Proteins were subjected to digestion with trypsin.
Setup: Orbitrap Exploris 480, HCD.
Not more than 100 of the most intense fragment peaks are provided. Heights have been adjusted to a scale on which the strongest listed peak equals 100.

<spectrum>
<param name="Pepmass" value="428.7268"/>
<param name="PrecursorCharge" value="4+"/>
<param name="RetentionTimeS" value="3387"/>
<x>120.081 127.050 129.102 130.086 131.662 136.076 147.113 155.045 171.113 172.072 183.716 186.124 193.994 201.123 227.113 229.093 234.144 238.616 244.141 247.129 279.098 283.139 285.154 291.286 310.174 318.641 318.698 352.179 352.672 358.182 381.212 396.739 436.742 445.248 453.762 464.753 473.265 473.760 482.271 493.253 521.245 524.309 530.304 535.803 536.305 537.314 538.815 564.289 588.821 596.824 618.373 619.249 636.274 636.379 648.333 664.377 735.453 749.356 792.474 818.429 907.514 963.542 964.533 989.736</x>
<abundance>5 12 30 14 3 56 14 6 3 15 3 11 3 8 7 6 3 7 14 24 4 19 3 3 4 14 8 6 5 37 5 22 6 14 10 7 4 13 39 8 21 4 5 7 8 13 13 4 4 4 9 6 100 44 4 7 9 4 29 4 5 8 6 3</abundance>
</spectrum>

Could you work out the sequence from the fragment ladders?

Precursor (4+) at m/z 428.7268: neutral mass 1710.878 Da.

For the y series, read from the C-terminus and start from water plus a proton (19.018):
y1 147.113: +128.095 = K
y2 234.144: +87.031 = S
y3 381.212: +147.068 = F
y4 537.314: +156.102 = R
y5 636.379: +99.065 = V
y6 735.453: +99.074 = V
y7 792.474: +57.021 = G
y9 963.542: +171.068 = a gap that could be G + N
Mass difference, last y ion to MH+: 748.34 = a gap, left open

b fragments, read from the N-terminus, starting with one proton (1.007):
b2 244.141: +243.134 = a gap that could be D + K, or R + S
b3 358.182: +114.041 = N
b4 521.245: +163.063 = Y
b5 636.274: +115.029 = D
b6 749.356: +113.082 = L/I

The steps fix [243.134 Da]NYDL[171.068 Da]GVVRFSK, where a mass stands for residues that they leave open. L = Leu or Ile.

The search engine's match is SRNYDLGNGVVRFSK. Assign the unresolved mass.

The gap of 243.134 is SR, calculated 243.133.
The gap of 171.068 is GN, calculated 171.064.
Total: 1710.880 Da calculated, 1710.878 Da from the precursor.

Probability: 99%
Interpreted peaks:
120.081 → imm F
129.102 → y(1)-H2O
130.086 → y(1)-NH3
136.076 → imm Y
147.113 → y(1)
171.113 → internal LG
172.072 → internal GN
227.113 → b(2)-NH3
229.093 → internal GNG
234.144 → y(2)
244.141 → b(2)
279.098 → internal YD
285.154 → internal LGN
318.641 → b(5)²⁺
318.698 → y(5)²⁺
358.182 → b(3)
381.212 → y(3)
396.739 → y(7)²⁺
445.248 → y(8)-NH3²⁺
453.762 → y(8)²⁺
473.265 → y(9)-H2O²⁺
473.760 → y(9)-NH3²⁺
482.271 → y(9)²⁺
493.253 → a(4)
521.245 → b(4)
530.304 → y(10)-NH3²⁺
537.314 → y(4)
538.815 → y(10)²⁺
618.373 → y(5)-H2O
619.249 → b(5)-NH3
636.274 → b(5)
636.379 → y(5)
735.453 → y(6)
749.356 → b(6)
792.474 → y(7)
963.542 → y(9)